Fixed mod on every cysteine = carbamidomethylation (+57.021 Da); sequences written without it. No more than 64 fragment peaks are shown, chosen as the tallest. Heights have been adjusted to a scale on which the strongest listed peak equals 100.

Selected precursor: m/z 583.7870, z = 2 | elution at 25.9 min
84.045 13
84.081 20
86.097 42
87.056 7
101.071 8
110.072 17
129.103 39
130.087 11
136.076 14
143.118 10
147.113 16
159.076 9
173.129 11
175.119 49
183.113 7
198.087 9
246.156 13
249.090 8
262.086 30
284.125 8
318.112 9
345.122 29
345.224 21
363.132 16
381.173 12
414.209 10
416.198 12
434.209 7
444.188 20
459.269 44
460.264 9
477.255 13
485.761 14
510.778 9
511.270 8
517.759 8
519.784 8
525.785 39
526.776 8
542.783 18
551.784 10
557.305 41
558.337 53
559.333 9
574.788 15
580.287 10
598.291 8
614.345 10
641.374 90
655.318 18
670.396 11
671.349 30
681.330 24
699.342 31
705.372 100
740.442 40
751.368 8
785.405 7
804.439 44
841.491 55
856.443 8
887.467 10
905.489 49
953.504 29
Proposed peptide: GGM(+15.99)TVM(+15.99)VNGIR
Assignment confidence: confident, 99%
Modifications: oxidation on M3 and oxidation on M6
Chemical formula: C46H83N15O16S2
Monoisotopic mass: 1165.5584 Da
Precursor mass error: +0.9 ppm
Share of listed intensity explained: 53%
Backbone bonds with an ion: 7 of 10
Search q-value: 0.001
Order taken from the database: G1-M3, G9-I10
Identified fragments: y1 (175.119), y3 (345.224), y4 (459.269), y5 (558.337), y6 (705.372), y7 (804.439), y8 (905.489), b3 (262.086), b4 (363.132), y6-64 (641.374), y7-64 (740.442), y8-64 (841.491), y9-18^2 (517.759), b3-64 (198.087), b4-18 (345.122), b5-18 (444.188), a2 (87.056), precursor-18^2 (574.788), immonium L/I (86.097)

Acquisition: The material is from Burkholderia sp. H5.7(2011). The sample: strain: SRS-46; genome: SAMN08567954; material: cells; treatment: untreated (no uranium); dose: 0 µM uranium; time: 1 day; medium: 4 M medium with 0.04% yeast extract. Peptides were produced with trypsin as the protease. Spectrometer: Q Exactive.